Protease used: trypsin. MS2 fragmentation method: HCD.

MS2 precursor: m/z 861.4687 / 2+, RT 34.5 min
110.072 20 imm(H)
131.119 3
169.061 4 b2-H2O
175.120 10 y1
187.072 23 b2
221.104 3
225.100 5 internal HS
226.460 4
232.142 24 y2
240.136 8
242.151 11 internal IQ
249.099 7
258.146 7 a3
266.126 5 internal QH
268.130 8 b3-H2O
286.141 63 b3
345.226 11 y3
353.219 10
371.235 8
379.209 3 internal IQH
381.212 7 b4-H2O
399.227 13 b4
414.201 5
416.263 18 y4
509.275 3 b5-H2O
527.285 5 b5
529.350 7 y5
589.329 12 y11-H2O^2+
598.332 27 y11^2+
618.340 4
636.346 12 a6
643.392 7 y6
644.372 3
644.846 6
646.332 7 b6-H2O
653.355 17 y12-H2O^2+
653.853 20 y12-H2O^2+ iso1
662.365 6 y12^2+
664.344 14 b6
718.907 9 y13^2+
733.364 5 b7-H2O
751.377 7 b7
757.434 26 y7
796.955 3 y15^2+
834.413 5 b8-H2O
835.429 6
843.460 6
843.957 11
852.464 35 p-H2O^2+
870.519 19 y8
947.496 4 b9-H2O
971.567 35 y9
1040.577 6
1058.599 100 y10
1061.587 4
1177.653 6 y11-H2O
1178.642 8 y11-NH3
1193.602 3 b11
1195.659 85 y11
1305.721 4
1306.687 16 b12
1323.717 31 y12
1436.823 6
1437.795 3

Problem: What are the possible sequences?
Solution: {"EGVIQHSTINNLAIGR": "confident, 99%"}

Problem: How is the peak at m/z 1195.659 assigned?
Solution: m/z 1195.659 is labelled y11, which refers to the last 11 residues (HSTINNLAIGR), charge 1+.